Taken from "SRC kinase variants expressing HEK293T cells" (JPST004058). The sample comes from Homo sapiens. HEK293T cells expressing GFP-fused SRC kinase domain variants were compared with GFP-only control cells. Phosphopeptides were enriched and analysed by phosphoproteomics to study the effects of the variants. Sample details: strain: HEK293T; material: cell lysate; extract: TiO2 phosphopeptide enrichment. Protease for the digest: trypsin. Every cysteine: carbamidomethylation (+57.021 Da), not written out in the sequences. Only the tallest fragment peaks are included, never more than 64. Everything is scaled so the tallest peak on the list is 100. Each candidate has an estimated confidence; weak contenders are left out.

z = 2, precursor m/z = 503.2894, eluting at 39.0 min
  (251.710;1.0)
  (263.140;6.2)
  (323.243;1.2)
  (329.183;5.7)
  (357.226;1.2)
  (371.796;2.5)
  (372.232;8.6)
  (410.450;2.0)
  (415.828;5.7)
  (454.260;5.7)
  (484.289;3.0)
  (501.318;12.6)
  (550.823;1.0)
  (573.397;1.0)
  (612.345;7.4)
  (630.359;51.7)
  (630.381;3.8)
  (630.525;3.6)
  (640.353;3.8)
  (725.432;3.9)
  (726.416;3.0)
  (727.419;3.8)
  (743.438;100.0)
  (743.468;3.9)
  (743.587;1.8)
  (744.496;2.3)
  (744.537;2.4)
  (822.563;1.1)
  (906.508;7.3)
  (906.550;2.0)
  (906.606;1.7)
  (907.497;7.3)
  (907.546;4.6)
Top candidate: VYVQDILR
Confidence: 0.75
Competing matches: none
Precursor neutral mass: 1004.564 Da
Fragment matches:
263.140 → b2
372.232 → y6 2+
725.432 → y6-H2O
726.416 → y6-NH3
743.438 → y6
906.508 → y7